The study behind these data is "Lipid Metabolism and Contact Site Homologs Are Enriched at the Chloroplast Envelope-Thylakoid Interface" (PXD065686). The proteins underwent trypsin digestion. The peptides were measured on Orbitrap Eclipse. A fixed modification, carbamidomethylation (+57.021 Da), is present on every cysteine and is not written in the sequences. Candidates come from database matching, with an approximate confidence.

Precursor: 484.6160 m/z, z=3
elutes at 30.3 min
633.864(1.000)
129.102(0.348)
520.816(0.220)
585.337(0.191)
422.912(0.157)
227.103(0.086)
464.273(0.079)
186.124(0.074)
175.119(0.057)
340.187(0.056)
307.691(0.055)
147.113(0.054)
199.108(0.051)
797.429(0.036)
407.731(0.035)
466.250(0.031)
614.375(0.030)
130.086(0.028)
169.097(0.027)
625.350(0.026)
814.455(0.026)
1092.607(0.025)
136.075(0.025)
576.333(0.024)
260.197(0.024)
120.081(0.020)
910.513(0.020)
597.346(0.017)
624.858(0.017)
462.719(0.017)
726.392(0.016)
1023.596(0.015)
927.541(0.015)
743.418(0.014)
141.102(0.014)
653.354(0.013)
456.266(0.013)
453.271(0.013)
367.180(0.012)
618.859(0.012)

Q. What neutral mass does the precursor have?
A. Take the m/z, subtract 1.00728, multiply what remains by 3, and you get 1450.826 Da.

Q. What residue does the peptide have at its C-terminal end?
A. Arginine, symbol R.

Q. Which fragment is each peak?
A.
175.119 → y1
614.375 → y5
307.691 → y5++
743.418 → y6
814.455 → y7
407.731 → y7++
927.541 → y8
464.273 → y8++
520.816 → y9++
585.337 → y10++
633.864 → y11++
422.912 → y11+++
186.124 → b2
597.346 → y5-NH3
726.392 → y6-NH3
797.429 → y7-NH3
910.513 → y8-NH3
1023.596 → y9-NH3
576.333 → y10-H2O++
624.858 → y11-H2O++
625.350 → y11-NH3++
169.097 → b2-NH3
199.108 → internal PE-CO
227.103 → internal PE
340.187 → internal PEL
453.271 → internal PELL
653.354 → internal PELLAE

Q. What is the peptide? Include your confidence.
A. GKPELLAESPVRR
Reliability: confident